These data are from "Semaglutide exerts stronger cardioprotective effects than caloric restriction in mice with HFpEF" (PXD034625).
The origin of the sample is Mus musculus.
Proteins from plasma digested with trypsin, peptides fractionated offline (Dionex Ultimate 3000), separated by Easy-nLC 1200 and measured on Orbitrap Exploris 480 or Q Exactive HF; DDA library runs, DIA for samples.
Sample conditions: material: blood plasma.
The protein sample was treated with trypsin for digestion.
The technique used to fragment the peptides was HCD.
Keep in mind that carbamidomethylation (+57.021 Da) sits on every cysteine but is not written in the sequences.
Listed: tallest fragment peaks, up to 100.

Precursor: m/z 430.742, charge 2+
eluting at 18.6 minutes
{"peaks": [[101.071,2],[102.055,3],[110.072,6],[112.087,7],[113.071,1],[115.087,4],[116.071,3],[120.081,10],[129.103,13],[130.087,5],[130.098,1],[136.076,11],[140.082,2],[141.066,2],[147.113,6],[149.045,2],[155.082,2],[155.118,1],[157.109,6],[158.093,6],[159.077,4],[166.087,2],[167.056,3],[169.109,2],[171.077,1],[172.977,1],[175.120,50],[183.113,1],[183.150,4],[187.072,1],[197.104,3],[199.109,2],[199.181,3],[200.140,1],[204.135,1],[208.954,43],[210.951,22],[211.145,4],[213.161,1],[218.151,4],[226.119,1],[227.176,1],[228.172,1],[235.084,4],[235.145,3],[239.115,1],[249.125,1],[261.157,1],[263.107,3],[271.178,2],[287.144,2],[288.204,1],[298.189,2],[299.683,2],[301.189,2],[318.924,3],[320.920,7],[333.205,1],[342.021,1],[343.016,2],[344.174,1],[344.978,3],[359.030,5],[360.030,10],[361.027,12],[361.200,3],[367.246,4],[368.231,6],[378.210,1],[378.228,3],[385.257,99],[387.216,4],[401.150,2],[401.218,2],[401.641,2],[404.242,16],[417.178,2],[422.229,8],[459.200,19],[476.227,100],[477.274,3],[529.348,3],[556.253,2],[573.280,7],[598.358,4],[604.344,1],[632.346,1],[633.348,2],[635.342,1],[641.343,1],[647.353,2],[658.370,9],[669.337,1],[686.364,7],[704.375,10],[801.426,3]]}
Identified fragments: 175.12 is y(1)+, 288.20 is y(2)+, 385.26 is y(3)+, 647.35 is y(5)+, 704.38 is y(6)+, 361.20 is b(3)+, 476.23 is b(4)+, 573.28 is b(5)+, 287.14 is b(5)++, 686.36 is b(6)+, 157.11 is y(1)-H2O+, 158.09 is y(1)-NH3+, 271.18 is y(2)-NH3+, 367.25 is y(3)-H2O+, 368.23 is y(3)-NH3+, 197.10 is b(2)-NH3+, 344.17 is b(3)-NH3+, 459.20 is b(4)-NH3+, 556.25 is b(5)-NH3+, 669.34 is b(6)-NH3+, 333.21 is a(3)+, 658.37 is a(6)+, 422.23 is prec-NH3++, 183.15 is internal-PL-CO, 211.15 is internal-PL, 417.18 is internal-GFDP, 112.09 is R-NH3 immonium, 120.08 is F immonium
Proposed sequence: RGFDPLR, probability 99%
Molecular formula: C38H61N13O10
Theoretical neutral mass: 859.4664 Da
Intensity explained: 58%
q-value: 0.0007
Source protein: Coagulation factor V (F5, O88783)
Protein positions: 1029-1035
Order taken from the database: none